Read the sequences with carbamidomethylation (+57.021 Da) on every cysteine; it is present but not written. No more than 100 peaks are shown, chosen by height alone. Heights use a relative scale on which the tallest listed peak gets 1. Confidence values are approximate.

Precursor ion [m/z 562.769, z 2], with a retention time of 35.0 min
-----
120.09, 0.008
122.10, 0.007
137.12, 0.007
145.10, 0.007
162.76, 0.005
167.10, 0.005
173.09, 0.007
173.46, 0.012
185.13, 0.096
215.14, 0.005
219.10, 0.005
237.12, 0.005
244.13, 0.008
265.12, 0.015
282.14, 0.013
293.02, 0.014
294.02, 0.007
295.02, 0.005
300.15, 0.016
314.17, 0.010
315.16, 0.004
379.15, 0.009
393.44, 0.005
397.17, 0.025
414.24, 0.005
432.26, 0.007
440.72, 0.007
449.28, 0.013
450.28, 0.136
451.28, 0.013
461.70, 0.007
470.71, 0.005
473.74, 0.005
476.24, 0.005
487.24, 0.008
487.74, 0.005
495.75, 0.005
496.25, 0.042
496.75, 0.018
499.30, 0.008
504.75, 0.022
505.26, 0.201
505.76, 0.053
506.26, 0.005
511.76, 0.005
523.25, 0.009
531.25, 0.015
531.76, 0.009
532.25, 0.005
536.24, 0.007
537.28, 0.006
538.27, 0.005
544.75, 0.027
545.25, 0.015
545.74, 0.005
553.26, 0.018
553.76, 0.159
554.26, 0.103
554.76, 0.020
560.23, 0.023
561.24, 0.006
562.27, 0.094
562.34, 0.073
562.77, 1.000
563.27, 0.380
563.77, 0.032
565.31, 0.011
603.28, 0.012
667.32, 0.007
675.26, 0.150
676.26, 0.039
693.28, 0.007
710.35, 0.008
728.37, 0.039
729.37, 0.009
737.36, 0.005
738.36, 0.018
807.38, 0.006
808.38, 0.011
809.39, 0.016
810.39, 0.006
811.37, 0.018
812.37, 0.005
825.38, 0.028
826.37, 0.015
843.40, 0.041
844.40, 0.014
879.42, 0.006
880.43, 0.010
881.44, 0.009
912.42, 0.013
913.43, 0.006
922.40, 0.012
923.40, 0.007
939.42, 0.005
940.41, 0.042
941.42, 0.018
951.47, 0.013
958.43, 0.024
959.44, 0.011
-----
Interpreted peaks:
- y1, 185.13
- b2-NH3, 265.12
- b2, 282.14
- y2, 314.17
- b3, 397.17
- y3, 450.28
- y3 iso1, 451.28
- b7-H2O++, 461.70
- b7++, 470.71
- y7-H2O++, 496.25
- y7-H2O++ iso1, 496.75
- y7++, 505.26
- y7++ iso1, 505.76
- y7++ iso2, 506.26
- p-H2O++, 553.76
- p-H2O++ iso1, 554.26
- p-H2O++ iso2, 554.76
- b4, 560.23
- b4 iso1, 561.24
- p++, 562.77
- p++ iso1, 563.27
- p++ iso2, 563.77
- y4, 565.31
- b5, 675.26
- b5 iso1, 676.26
- y5, 728.37
- y5 iso1, 729.37
- b6, 811.37
- b6 iso1, 812.37
- y6-H2O, 825.38
- y6-NH3, 826.37
- y6, 843.40
- y6 iso1, 844.40
- a7, 912.42
- a7 iso1, 913.43
- b7-H2O, 922.40
- b7-H2O iso1, 923.40
- b7, 940.41
- b7 iso1, 941.42
Plausible peptides:
#1 DR[Label:13C(6)15N(4)]DYDK[Label:13C(6)15N(2)]ER[Label:13C(6)15N(4)] (almost certain, 99%)
Calculated monoisotopic mass: 1123.5252 Da | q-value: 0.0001 | Protein: Pre-mRNA-splicing factor 38B (PRPF38B, Q5VTL8) | Neutral mass: 1123.523 Da

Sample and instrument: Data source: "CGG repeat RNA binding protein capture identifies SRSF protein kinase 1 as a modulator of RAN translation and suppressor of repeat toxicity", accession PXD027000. Sampled organism(s): Homo sapiens. The proteins had been digested by trypsin. MS/MS on Orbitrap Fusion, fragmentation by HCD.